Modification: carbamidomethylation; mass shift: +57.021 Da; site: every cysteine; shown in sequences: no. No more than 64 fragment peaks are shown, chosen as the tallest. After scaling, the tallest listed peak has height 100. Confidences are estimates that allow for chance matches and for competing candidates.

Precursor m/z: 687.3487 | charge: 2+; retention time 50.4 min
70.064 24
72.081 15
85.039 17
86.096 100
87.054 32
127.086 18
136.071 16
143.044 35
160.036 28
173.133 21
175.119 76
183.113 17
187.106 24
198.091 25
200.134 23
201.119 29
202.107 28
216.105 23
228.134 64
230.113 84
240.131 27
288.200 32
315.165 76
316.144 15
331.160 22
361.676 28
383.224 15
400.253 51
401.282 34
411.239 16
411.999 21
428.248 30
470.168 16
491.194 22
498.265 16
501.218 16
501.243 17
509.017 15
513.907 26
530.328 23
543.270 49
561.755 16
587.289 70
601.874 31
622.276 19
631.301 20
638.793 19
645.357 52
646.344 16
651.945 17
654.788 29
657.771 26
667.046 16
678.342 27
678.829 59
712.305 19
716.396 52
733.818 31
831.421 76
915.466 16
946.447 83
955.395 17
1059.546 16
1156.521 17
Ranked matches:
- LSNLDDAN[Deamidated]EIIR [almost certain]
PTMs: deamidation on N8 | Elemental formula: C57H96N16O23 | Error: -0.4 ppm | Intensity explained: 52% | Bond coverage: 10 of 11 | Protein: ABC transporter substrate-binding protein (oppA, I3R270) | Protein positions: 233-244 | Protein's organism: Haloferax mediterranei | Observed mass: 1372.683 Da
Annotation: {"86.096": "L/I immonium", "87.054": "N immonium", "175.119": "y1", "183.113": "b2-H2O", "228.134": "NL internal", "288.200": "y2", "315.165": "b3", "400.253": "a4", "401.282": "y3", "428.248": "b4", "530.328": "y4", "543.270": "b5", "587.289": "y10++", "645.357": "y5", "678.342": "parent-H2O++", "678.829": "parent-NH3++", "712.305": "b7-NH3", "716.396": "y6", "831.421": "y7", "946.447": "y8", "955.395": "b9-H2O", "1059.546": "y9"}

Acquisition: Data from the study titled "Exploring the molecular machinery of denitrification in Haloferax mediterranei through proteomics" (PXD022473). Sample species: Haloferax mediterranei ATCC 33500. Conditions of this sample: strain: R-4 (ATCC 33500); material: membrane fraction (detergent micelles); genotype: wild type; treatment: anaerobic with 50 mM nitrate (denitrifying); time: 6 days anaerobic incubation; medium: 20% salt water with 0.5% yeast extract; extract: Triton X-100 solubilised membrane proteins; method: reversed-phase peptide LC, positive ESI QTOF, Auto MS/MS. The digest was prepared with trypsin. Method used for fragmentation: CID.